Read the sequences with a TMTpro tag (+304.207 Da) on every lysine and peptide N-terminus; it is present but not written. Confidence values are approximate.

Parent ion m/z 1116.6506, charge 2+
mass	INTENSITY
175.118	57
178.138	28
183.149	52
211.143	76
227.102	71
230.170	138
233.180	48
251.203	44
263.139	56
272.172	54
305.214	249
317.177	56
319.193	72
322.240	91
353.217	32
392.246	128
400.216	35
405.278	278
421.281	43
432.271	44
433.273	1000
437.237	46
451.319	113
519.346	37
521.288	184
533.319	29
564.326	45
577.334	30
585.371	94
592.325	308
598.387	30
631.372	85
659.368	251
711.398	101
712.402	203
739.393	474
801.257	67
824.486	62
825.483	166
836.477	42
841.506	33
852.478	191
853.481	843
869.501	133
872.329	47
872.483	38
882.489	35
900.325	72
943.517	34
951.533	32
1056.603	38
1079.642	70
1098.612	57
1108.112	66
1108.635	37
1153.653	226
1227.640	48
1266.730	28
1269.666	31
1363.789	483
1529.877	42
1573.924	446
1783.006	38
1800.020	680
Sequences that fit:
* QPEPLPLPLAASETLVPR, probability 0.99
Formula: C96[13C]7H171N23[15N]2O29
Mass error: +0.7 ppm
Share of listed intensity explained: 61%
Bond coverage: 11 of 17
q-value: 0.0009
Protein: Pericentriolar material 1 protein (Pcm1, Q9R0L6)
Position in protein: 1901-1918
Taxon: Mus musculus
Precursor neutral mass: 2231.287 Da
Order not fixed by the main ion series: P2-E3, P4-L5, A11-E13, T14-V16
Labelled peaks: {"y1": 175.118, "internal PL-28": 183.149, "internal PL": 211.143, "internal PE": 227.102, "y2": 272.172, "intact tag": 305.214, "internal PLAA": 353.217, "a1": 405.278, "internal PLPL": 421.281, "b1": 433.273, "internal PEPL": 437.237, "y11^2+": 577.334, "y5": 585.371, "a3": 631.372, "b3": 659.368, "b4-17": 739.393, "a5": 841.506, "b5-17": 852.478, "b5": 869.501, "y8": 872.483, "y9": 943.517, "y10": 1056.603, "b7": 1079.642, "y11": 1153.653, "y12": 1266.730, "y13": 1363.789, "y15": 1573.924, "y17-17": 1783.006, "y17": 1800.020}

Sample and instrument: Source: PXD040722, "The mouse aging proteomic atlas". Material from Mus musculus was analysed. The sample: strain: C57BL/6J; genotype: wild type; mixed in run: ages 6, 15, 24 and 30 months. The protein sample was treated with trypsin for digestion. Note that the instrument was Orbitrap Fusion Lumos.